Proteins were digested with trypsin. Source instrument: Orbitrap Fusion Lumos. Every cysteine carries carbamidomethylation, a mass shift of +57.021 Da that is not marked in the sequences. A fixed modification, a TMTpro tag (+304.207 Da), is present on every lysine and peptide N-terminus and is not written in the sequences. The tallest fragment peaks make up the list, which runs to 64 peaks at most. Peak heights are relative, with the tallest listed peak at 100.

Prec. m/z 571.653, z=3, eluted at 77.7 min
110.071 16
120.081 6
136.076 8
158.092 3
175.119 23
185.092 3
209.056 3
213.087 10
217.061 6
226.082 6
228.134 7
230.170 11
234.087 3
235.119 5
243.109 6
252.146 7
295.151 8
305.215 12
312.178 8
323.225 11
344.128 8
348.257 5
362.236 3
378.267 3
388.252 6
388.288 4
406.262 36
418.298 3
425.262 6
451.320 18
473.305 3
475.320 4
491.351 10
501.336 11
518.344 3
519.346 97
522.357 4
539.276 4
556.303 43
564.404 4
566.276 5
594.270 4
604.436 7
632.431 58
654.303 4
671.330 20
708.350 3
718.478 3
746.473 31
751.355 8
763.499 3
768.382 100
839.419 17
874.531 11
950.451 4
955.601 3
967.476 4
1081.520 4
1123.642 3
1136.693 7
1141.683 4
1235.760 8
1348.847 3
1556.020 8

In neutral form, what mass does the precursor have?
Take the m/z, subtract 1.00728, multiply what remains by 3, and you get 1711.937 Da.

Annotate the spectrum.
175.119: y1+
312.178: y2+
425.262: y3+
556.303: y4+
671.330: y5+
768.382: y6+
839.419: y7+
967.476: y8+
1081.520: y9+
406.262: b1+
519.346: b2+
632.431: b3+
746.473: b4+
874.531: b5+
158.092: y1-NH3+
295.151: y2-NH3+
539.276: y4-NH3+
654.303: y5-NH3+
751.355: y6-NH3+
950.451: y8-NH3+
501.336: b2-H2O+
378.267: a1+
491.351: a2+
604.436: a3+
718.478: a4+
185.092: PD-CO internal
213.087: PD internal
228.134: LN internal
243.109: NQ internal
344.128: PDM internal
594.270: PDMLH internal
110.071: imm(H)
305.215: tag ion

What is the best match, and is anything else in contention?
TLLNQAPDMLHR, probability 0.99